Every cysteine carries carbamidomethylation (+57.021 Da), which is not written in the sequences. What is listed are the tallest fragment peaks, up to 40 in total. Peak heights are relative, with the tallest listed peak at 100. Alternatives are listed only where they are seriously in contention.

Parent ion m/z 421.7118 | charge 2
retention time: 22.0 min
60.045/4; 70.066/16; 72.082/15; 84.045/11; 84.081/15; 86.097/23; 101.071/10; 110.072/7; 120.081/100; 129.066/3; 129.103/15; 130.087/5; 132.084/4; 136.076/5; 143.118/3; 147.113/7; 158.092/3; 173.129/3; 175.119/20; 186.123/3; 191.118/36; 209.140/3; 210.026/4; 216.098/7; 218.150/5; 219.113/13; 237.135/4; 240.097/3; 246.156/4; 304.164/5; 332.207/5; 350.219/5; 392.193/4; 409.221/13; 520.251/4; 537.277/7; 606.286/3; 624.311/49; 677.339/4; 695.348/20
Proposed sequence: FASQYAR
Match probability: 99%
PTMs: none | Precursor error: +0.9 ppm | Intensity explained: 67% | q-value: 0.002
Assignments:
ion	m/z
immonium S	60.045
immonium Q-NH3	84.045
immonium Q	101.071
immonium F	120.081
immonium Y	136.076
y1-NH3	158.092
y1	175.119
a2	191.118
int. SQ	216.098
b2	219.113
y2	246.156
y3-NH3	392.193
y3	409.221
y4-NH3	520.251
y4	537.277
y5	624.311
y6-H2O	677.339
y6	695.348

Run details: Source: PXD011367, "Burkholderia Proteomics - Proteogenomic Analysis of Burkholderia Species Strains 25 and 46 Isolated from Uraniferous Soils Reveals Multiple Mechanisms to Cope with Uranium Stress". This sample is of Burkholderia sp. H5.7(2011) origin. Conditions of this sample: strain: SRS-46; genome: SAMN08567954; material: cells; treatment: untreated (no uranium); dose: 0 µM uranium; time: 1 day; medium: 4 M medium with 0.04% yeast extract. Proteins were cut into peptides with trypsin. Instrument: Q Exactive.